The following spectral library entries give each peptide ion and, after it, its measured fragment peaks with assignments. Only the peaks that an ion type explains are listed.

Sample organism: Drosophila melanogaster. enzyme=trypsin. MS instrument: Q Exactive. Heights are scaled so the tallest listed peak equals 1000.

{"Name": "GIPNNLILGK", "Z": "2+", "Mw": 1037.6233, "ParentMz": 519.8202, "moz": [84.081, 86.097, 129.102, 130.086, 143.118, 147.113, 171.113, 184.108, 186.124, 204.134, 212.103, 229.094, 317.218, 326.146, 341.219, 342.178, 426.254, 430.303, 434.767, 439.230, 455.261, 543.387, 552.315, 592.309, 657.430, 665.399, 705.397, 754.449, 771.473, 868.526], "RelativeIntensity": [65, 268, 127, 40, 812, 100, 126, 44, 59, 274, 173, 16, 198, 140, 36, 46, 139, 116, 1000, 224, 34, 55, 156, 19, 166, 55, 18, 37, 285, 329], "ann": ["K-NH3 immonium", "L/I immonium", "y1-H2O", "y1-NH3", "a2", "y1", "b2", "int. PN-CO", "y2-H2O", "y2", "int. PN", "int. NN", "y3", "int. PNN", "int. NLI", "int. NNL", "y8-NH3^2", "y4", "y8^2", "int. IPNN", "int. NNLI", "y5", "int. PNNLI", "b6-NH3", "y6", "int. PNNLIL", "b7-NH3", "y7-NH3", "y7", "y8"]}
Estimated probability: 99%